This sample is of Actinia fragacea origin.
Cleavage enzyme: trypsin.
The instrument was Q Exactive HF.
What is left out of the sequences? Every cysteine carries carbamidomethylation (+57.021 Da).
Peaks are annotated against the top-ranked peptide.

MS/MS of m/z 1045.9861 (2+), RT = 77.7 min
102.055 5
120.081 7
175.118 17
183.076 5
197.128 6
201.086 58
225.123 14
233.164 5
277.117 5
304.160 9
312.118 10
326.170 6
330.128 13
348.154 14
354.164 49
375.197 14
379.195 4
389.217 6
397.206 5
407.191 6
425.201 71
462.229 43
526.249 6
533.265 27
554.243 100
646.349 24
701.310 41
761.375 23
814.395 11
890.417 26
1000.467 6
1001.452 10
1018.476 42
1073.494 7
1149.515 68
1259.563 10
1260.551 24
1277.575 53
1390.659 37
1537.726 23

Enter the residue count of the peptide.
Its length is 18 residues.

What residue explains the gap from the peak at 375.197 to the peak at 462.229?
That is a gap of 87.032, so it matches serine (S) (residue mass 87.032).

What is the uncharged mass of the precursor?
2089.958 Da = 2 × (m/z − 1.00728).

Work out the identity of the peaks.
175.118,y1 +R
304.160,y2 +E
375.197,y3 +A
462.229,y4 +S
533.265,y5 +A
646.349,y6 +L
761.375,y7 +D
890.417,y8 +E
1018.476,y9 +Q
1149.515,y10 +M
1277.575,y11 +Q
1390.659,y12 +L
1537.726,y13 +F
225.123,b2 +[Gln->pyro-Glu]-QL
354.164,b3 +E
425.201,b4 +A
554.243,b5 +E
701.310,b6 +F
814.395,b7 +L
1073.494,b9 +QM
1000.467,y9-H2O
1001.452,y9-NH3
1259.563,y11-H2O
1260.551,y11-NH3
407.191,b4-H2O
197.128,a2
326.170,a3
397.206,a4
526.249,a5
183.076,EA-H2O internal
201.086,EA internal
277.117,EF internal
312.118,EAE-H2O internal
330.128,EAE internal
348.154,AEF internal
389.217,FLQ internal
102.055,imm E
120.081,imm F

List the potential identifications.
[Gln->pyro-Glu]-QLEAEFLQMQEDLASAER, almost certain

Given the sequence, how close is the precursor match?
Against the calculated m/z of 1045.9886, the error is -2.4 ppm.

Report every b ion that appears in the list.
b2, b3, b4, b5, b6, b7 and b9.

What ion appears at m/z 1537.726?
Ion: y13. m/z: 1537.726. Corresponds to the last 13 residues (FLQMQEDLASAER), charge 1+.